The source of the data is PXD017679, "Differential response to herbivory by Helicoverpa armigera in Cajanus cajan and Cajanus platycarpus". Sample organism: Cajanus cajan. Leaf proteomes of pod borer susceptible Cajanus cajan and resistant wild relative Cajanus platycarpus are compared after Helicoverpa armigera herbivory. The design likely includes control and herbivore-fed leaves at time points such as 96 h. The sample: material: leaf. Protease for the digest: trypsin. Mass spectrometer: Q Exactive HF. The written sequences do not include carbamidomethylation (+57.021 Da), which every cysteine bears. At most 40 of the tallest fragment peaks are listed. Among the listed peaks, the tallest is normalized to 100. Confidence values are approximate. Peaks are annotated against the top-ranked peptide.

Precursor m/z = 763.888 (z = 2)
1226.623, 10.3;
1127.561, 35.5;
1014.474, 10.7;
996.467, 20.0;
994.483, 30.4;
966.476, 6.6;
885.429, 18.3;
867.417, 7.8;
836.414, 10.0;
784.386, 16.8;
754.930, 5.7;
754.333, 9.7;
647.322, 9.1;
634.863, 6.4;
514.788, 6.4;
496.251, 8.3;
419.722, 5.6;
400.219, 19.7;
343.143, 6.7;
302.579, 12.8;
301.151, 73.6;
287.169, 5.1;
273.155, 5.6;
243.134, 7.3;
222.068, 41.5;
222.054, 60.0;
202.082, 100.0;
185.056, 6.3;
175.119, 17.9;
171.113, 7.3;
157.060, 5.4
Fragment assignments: {"185.056": "b2-NH3", "202.082": "b2", "243.134": "y2-H2O", "273.155": "a3", "301.151": "b3", "400.219": "b4", "496.251": "internal-ETHK", "647.322": "y5", "784.386": "y6", "867.417": "y7-H2O", "885.429": "y7", "996.467": "y8-H2O", "1014.474": "y8", "1127.561": "y9", "1226.623": "y10"}
Peptide call: SNVVIETHKEEEL [99%]
Monoisotopic mass: 1525.7624 Da
Share of listed intensity explained: 60%